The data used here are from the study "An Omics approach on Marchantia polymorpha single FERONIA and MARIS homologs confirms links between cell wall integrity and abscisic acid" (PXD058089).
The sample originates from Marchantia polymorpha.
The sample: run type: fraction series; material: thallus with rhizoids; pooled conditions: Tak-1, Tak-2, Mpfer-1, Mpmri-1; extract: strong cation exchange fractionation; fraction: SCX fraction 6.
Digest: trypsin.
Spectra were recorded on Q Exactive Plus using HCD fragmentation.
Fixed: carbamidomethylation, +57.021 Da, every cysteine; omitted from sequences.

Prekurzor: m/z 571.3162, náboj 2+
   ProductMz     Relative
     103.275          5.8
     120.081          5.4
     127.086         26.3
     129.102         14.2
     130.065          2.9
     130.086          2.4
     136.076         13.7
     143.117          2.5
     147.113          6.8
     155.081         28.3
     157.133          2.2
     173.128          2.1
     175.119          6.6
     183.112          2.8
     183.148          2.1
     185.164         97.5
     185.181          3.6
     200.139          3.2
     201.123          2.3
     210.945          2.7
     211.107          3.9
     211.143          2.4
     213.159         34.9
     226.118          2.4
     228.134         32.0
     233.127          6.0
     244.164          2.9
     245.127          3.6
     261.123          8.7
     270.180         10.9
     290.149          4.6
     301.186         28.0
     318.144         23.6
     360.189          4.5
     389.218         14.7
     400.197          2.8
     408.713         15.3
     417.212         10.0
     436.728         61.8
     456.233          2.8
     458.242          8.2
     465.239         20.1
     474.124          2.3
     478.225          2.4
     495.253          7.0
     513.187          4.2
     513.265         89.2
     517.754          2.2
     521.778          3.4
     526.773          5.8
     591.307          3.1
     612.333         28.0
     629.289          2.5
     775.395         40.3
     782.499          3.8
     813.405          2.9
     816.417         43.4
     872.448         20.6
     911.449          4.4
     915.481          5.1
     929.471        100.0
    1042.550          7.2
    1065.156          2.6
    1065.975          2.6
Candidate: VLGPYVPDGPK, probability 99%
Modifications: none
Chemical formula: C54H84N12O15
Monoisotopic mass: 1140.6179 Da
Error: -0.1 ppm
Matched intensity: 76%
Bond coverage: 9 of 10
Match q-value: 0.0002
Taxon: Marchantia polymorpha
Neutral mass: 1140.618 Da
Peak annotations:
147.11	y1
244.16	y2
301.19	y3
513.27	y5
612.33	y6
775.40	y7
872.45	y8
436.73	y8 2+
929.47	y9
465.24	y9 2+
1042.55	y10
521.78	y10 2+
213.16	b2
270.18	b3
129.10	y1-H2O
130.09	y1-NH3
495.25	y5-H2O
456.23	y9-H2O 2+
185.16	a2
127.09	internal GP-CO
155.08	internal GP
233.13	internal PY-CO
261.12	internal PY
318.14	internal GPY
360.19	internal PYV
417.21	internal GPYV
629.29	internal PYVPDG
136.08	Imm-Y
Further peaks fit a co-eluting peptide: LNVPQLTSDR (2+), giving y1 175.12, b2 228.13, y4 478.23, y5 591.31, y7 816.42, y8 915.48